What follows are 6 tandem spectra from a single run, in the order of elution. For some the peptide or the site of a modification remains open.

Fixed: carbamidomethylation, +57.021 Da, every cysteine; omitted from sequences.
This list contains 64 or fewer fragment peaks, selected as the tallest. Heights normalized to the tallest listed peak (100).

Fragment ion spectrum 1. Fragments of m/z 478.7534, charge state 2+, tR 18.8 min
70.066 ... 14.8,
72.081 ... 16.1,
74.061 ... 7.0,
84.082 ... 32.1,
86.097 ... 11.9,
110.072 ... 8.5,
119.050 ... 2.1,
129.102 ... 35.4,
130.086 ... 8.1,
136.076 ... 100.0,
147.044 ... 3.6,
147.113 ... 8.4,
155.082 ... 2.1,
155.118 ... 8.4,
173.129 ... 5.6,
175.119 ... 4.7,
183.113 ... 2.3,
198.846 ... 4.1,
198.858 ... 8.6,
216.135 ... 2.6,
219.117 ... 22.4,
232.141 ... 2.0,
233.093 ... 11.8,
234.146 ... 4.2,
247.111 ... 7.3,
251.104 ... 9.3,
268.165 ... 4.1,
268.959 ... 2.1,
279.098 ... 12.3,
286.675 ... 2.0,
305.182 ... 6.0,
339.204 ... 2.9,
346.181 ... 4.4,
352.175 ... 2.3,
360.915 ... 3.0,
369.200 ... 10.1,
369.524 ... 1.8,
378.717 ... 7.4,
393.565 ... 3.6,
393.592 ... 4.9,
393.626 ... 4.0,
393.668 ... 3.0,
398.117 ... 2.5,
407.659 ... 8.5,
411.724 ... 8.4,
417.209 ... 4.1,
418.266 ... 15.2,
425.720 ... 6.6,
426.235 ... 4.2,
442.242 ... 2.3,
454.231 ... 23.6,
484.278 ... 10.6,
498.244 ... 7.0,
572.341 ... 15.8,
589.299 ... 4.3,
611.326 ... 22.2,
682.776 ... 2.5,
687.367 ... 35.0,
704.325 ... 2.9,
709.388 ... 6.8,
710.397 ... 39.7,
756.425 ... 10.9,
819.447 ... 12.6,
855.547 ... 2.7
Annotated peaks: 175.119 is y(1), 232.141 is y(2), 369.200 is y(3), 498.244 is y(4), 611.326 is y(5), 710.397 is y(6), 247.111 is b(2), 346.181 is b(3), 352.175 is y(3)-NH3, 183.113 is b(2)-CH4SO, 219.117 is a(2), 72.081 is immonium V, 86.097 is immonium L/I, 110.072 is immonium H
Candidate peptides:
1) M[Oxidation]VVLEHGR | 99%
Explained intensity: 24%
Backbone bonds with an ion: 6 of 7

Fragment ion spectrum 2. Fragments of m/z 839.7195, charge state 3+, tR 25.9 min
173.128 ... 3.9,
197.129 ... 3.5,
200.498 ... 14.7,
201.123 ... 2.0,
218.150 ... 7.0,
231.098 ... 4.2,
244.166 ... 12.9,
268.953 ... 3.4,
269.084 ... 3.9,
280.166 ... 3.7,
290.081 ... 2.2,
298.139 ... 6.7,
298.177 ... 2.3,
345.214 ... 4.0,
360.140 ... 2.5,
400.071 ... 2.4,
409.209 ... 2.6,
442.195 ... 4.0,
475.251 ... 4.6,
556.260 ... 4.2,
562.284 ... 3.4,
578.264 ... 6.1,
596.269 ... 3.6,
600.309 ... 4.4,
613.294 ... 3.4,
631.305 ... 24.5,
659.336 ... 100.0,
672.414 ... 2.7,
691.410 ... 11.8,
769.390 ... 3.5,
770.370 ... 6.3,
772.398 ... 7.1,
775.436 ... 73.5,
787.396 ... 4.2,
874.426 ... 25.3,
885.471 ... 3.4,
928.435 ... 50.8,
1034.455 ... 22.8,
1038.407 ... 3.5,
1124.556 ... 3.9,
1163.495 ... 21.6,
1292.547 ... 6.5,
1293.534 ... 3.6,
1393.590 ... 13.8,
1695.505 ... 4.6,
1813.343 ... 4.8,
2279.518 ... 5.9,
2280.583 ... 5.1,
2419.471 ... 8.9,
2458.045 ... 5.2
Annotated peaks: 218.150 is y(2), 475.251 is y(5), 562.284 is y(6), 659.336 is y(7), 787.396 is y(8), 874.426 is y(9), 1034.455 is y(10), 1163.495 is y(11), 1292.547 is y(12), 1393.590 is y(13), 631.305 is b(6), 928.435 is b(9), 1124.556 is b(11), 201.123 is y(2)-NH3, 769.390 is y(8)-H2O, 770.370 is y(8)-NH3, 442.195 is b(4)-NH3, 613.294 is b(6)-H2O, 197.129 is internal PV, 231.098 is internal TE, 280.166 is internal PVT-H2O, 290.081 is internal EC, 298.139 is internal PAE, 298.177 is internal PVT, 360.140 is internal TEE, 556.260 is internal PVTEE
Candidate peptides:
1) KNESTAPAEPVTEECSQPSEGAAK | 99%
Explained intensity: 63%
Backbone bonds with an ion: 12 of 23

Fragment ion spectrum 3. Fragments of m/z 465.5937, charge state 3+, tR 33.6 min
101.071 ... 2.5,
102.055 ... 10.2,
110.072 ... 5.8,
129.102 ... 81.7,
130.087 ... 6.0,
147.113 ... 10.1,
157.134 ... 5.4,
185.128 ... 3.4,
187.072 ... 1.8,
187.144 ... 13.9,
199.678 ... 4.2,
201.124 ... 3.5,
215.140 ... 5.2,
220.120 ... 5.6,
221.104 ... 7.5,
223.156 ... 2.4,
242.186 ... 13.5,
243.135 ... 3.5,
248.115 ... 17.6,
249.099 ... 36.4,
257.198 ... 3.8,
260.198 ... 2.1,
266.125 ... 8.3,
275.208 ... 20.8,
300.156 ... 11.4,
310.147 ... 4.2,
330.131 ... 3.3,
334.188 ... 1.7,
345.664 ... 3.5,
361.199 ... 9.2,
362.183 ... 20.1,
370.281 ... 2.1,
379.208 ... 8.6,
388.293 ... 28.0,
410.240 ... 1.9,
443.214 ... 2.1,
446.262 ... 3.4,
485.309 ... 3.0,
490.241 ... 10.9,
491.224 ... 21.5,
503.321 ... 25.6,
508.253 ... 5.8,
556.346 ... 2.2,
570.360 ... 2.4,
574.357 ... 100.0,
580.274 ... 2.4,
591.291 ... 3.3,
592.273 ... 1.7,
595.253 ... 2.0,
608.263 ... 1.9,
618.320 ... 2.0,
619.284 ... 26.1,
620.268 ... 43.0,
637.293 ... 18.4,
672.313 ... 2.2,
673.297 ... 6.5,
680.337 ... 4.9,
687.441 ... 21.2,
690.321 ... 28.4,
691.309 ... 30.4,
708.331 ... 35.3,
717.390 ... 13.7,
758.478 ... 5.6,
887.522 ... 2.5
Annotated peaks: 147.113 is y(1), 275.208 is y(2), 388.293 is y(3), 503.321 is y(4), 574.357 is y(5), 687.441 is y(6), 758.478 is y(7), 887.522 is y(8), 266.125 is b(2), 379.208 is b(3), 508.253 is b(4), 637.293 is b(5), 708.331 is b(6), 129.102 is y(1)-H2O, 130.087 is y(1)-NH3, 257.198 is y(2)-H2O, 370.281 is y(3)-H2O, 485.309 is y(4)-H2O, 556.346 is y(5)-H2O, 248.115 is b(2)-H2O, 249.099 is b(2)-NH3, 361.199 is b(3)-H2O, 362.183 is b(3)-NH3, 490.241 is b(4)-H2O, 491.224 is b(4)-NH3, 619.284 is b(5)-H2O, 620.268 is b(5)-NH3, 310.147 is b(5)-H2O 2+, 690.321 is b(6)-H2O, 691.309 is b(6)-NH3, 345.664 is b(6)-H2O 2+, 101.071 is a(1), 680.337 is a(6), 157.134 is internal AI-CO, 185.128 is internal AI, 187.072 is internal AD, 215.140 is internal IE-CO, 242.186 is internal LK, 243.135 is internal IE, 300.156 is internal IAD, 330.131 is internal EEA, 443.214 is internal IEEA, 102.055 is immonium E, 110.072 is immonium H
Candidate peptides:
1) QHIEEAIADLKK | 99%
Explained intensity: 89%
Backbone bonds with an ion: 10 of 11

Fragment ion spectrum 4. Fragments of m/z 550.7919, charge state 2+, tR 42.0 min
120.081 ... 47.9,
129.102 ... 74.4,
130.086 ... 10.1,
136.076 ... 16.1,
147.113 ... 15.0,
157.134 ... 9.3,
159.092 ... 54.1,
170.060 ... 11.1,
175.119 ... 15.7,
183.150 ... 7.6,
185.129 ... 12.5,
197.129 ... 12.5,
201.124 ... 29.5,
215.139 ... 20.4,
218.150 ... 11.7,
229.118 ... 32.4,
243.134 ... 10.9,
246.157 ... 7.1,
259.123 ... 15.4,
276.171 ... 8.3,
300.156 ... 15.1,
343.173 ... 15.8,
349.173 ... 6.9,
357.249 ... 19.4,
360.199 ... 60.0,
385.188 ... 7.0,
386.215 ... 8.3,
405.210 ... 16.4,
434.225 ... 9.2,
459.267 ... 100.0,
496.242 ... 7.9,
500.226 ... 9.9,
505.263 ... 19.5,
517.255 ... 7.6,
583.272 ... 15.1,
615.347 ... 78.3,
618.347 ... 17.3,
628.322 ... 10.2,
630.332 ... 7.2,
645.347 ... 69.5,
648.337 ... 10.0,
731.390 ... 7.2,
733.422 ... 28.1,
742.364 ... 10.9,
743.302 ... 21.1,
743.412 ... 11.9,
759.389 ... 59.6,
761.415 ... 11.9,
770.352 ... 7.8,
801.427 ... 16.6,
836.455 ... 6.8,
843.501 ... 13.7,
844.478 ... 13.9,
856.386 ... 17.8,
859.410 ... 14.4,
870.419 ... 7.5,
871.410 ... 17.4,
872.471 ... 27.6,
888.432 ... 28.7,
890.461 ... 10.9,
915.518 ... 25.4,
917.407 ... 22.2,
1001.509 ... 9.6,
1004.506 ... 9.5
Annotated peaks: 147.113 is y(1), 405.210 is y(4), 615.347 is y(6), 801.427 is y(7), 872.471 is y(8), 1001.509 is y(9), 229.118 is b(2), 300.156 is b(3), 129.102 is y(1)-H2O, 130.086 is y(1)-NH3, 201.124 is a(2), 159.092 is immonium W
Candidate peptides:
1) VEAWPISGNK | 99%
Explained intensity: 28%
Backbone bonds with an ion: 6 of 9
Probably co-isolated: FKKDEIENWVNAR, charge 3, m/z 550.29; its peaks: 175.119 is y(1), 246.157 is y(2), 276.171 is b(2), 360.199 is y(3), 459.267 is y(4), 645.347 is y(5), 648.337 is b(5), 759.389 is y(6), 761.415 is b(6), 888.432 is y(7), 890.461 is b(7), 1004.506 is b(8)

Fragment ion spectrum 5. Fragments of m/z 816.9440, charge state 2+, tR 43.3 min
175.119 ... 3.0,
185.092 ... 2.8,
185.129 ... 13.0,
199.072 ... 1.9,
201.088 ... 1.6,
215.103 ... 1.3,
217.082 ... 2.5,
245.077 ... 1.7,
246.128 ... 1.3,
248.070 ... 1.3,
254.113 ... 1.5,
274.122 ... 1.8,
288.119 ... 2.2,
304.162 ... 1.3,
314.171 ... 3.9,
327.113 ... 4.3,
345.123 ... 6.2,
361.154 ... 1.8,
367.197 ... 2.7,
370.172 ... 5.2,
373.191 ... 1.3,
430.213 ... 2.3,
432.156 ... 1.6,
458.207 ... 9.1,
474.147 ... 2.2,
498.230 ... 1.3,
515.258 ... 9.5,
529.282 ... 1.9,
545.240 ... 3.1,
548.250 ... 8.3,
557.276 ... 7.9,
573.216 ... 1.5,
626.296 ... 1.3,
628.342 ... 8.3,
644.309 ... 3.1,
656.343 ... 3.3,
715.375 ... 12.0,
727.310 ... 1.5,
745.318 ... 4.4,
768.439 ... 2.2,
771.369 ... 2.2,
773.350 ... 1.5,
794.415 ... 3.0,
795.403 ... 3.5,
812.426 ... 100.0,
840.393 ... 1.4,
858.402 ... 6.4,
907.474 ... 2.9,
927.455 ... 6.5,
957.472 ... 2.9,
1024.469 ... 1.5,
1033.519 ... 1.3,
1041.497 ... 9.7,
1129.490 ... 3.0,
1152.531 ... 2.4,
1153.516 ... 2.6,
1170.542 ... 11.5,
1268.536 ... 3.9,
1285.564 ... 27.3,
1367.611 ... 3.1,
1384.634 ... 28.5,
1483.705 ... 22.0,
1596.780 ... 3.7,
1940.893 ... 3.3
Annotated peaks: 548.250 is y(5), 907.474 is y(8), 715.375 is b(12) 2+
Candidate peptides:
1) IKEQNIIFVPCSGK | 60%
2) DEIRPRYGLMRAR | 5%

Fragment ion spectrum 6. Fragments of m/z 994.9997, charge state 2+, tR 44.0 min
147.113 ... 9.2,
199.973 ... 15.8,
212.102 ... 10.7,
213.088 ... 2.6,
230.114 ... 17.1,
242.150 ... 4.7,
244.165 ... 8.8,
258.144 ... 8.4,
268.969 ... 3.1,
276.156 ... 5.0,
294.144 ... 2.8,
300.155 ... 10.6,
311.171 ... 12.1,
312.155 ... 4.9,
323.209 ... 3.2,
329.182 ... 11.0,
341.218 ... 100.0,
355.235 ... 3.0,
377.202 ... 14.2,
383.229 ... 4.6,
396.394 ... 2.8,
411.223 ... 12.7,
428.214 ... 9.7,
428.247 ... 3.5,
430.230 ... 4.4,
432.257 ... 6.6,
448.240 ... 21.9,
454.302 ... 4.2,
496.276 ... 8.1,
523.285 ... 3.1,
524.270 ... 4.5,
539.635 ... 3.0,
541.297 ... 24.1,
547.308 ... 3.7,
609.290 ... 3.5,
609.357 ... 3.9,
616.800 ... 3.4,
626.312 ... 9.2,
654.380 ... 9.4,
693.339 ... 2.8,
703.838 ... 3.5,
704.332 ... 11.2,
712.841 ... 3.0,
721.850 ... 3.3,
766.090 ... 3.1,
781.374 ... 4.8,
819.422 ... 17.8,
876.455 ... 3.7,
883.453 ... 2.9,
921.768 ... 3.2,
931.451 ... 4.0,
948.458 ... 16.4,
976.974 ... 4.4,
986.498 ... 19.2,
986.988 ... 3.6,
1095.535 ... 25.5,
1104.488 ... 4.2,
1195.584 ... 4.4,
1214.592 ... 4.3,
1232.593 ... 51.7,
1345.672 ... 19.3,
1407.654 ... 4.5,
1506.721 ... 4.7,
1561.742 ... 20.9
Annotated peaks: 147.113 is y(1), 276.156 is y(2), 377.202 is y(3), 448.240 is y(4), 547.308 is y(5), 819.422 is y(8), 948.458 is y(9), 1095.535 is y(10), 1232.593 is y(11), 616.800 is y(11) 2+, 1345.672 is y(12), 1561.742 is y(14), 781.374 is y(14) 2+, 230.114 is b(2), 329.182 is b(3), 428.247 is b(4), 721.850 is b(13) 2+, 258.144 is y(2)-H2O, 430.230 is y(4)-H2O, 1214.592 is y(11)-H2O, 212.102 is b(2)-H2O, 213.088 is b(2)-NH3, 311.171 is b(3)-H2O, 312.155 is b(3)-NH3, 411.223 is b(4)-NH3, 626.312 is b(6)-H2O, 876.455 is b(8)-H2O, 712.841 is b(13)-H2O 2+, 986.498 is prec-NH3 2+
Candidate peptides:
1) QTVVSEIHFEGNTVATEK | 99%
Explained intensity: 54%
Backbone bonds with an ion: 13 of 17

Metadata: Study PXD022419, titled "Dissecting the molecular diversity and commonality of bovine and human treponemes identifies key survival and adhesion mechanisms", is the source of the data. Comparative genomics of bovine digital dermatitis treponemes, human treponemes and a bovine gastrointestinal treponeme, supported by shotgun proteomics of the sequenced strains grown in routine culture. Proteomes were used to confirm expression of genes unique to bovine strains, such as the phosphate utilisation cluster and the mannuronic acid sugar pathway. Sample conditions: organism: Treponema phagedenis; material: cell pellet. Enzyme: trypsin. Instrument for these spectra: Q Exactive.